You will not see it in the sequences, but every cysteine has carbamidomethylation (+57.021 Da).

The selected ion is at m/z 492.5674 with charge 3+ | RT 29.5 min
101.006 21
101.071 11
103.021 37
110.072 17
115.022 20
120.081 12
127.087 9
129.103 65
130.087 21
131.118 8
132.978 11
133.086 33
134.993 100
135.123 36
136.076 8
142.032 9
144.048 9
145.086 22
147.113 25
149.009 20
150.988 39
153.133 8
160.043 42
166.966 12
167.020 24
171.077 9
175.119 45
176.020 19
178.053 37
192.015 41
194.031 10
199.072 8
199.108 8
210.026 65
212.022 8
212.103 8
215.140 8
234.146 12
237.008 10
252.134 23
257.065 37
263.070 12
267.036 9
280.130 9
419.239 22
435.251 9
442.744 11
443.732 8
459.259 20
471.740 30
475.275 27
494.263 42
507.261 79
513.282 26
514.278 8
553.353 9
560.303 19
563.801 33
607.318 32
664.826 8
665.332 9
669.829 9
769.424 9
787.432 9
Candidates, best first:
- M[+15.9949]DSIAGSERPGPSR (99%)
Molecular formula: C58H98N20O23S | Calculated mass: 1474.6834 Da | Explained intensity: 20% | Cleavages seen: 7 of 13 | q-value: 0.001 | Taxon: Mus musculus | Measured neutral mass: 1474.680 Da | Order not fixed by the main ion series: G6-R9, P10-S13
Interpreted peaks:
m/z 175.119: y1
m/z 199.072: b2-CH4SO
m/z 263.070: b2
m/z 471.740: y9 2+
m/z 507.261: y10 2+
m/z 513.282: y5
m/z 563.801: y11 2+
m/z 607.318: y12 2+
m/z 664.826: y13 2+
m/z 665.332: y13 2+ isotope

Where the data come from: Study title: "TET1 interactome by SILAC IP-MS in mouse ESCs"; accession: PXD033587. The analysed material came from Mus musculus. Recorded for this sample: material: embryonic stem cells; silac mix: Tet1 FLAG IP (light) vs empty vector IP (heavy). Proteins were digested with trypsin. The peptide ions were fragmented by HCD; the mass spectrometer was LTQ Orbitrap Velos.